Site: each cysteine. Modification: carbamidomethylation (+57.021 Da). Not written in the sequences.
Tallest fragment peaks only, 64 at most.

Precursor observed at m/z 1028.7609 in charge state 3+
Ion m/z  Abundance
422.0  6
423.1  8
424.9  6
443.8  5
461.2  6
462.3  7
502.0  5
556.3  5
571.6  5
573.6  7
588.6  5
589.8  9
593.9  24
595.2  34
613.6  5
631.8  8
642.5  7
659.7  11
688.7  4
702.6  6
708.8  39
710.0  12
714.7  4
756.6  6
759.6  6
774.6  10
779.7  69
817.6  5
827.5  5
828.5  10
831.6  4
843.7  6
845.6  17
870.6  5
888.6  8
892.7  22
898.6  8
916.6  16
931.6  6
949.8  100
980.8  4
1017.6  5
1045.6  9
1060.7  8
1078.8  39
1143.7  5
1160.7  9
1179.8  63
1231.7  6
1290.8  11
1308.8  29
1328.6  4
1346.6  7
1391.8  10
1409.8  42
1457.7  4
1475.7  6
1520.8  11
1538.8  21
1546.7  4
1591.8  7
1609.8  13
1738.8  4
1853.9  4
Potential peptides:
1. SDQEQADAAEDADEAETETEGLADGDFVR [0.99]
Calculated monoisotopic mass: 3083.2599 Da
Mass error: +0.3 ppm
Matched intensity: 78%
Residues the ladder does not order: S1-Q5, D24-R29
Fragment annotation: b5-NH3+ (571.6) | b5+ (588.6) | b6-NH3+ (642.5) | b6+ (659.7) | y6+ (708.8) | y6+ isotope (710.0) | b7-H2O+ (756.6) | b7+ (774.6) | y7+ (779.7) | a8+ (817.6) | b8-H2O+ (827.5) | b8-NH3+ (828.5) | b8+ (845.6) | a9+ (888.6) | y8+ (892.7) | b9-H2O+ (898.6) | b9+ (916.6) | y9-H2O+ (931.6) | y9+ (949.8) | a10+ (1017.6) | b10+ (1045.6) | y10-H2O+ (1060.7) | y10+ (1078.8) | b11-NH3+ (1143.7) | b11+ (1160.7) | y11+ (1179.8) | b12+ (1231.7) | y12-H2O+ (1290.8) | y12+ (1308.8) | b13-H2O+ (1328.6) | b13+ (1346.6) | y13-H2O+ (1391.8) | y13+ (1409.8) | b14-H2O+ (1457.7) | b14+ (1475.7) | y14+ (1538.8) | b15+ (1546.7) | y15+ (1609.8) | y16+ (1738.8) | y17+ (1853.9)

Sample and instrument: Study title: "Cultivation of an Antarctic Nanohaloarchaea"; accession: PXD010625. Conditions of this sample: run type: fraction series; organism: Candidatus Nanohaloarchaeum antarcticus with Halorubrum lacusprofundi (enrichment co-culture); material: cells (whole cell protein extract); extract: SDS-PAGE gel slice, in-gel trypsin digest; fraction: gel slice 52-95 kDa. Digestion enzyme: trypsin. The instrument used was Orbitrap Fusion Lumos. Fragment tolerance: 0.5 m/z.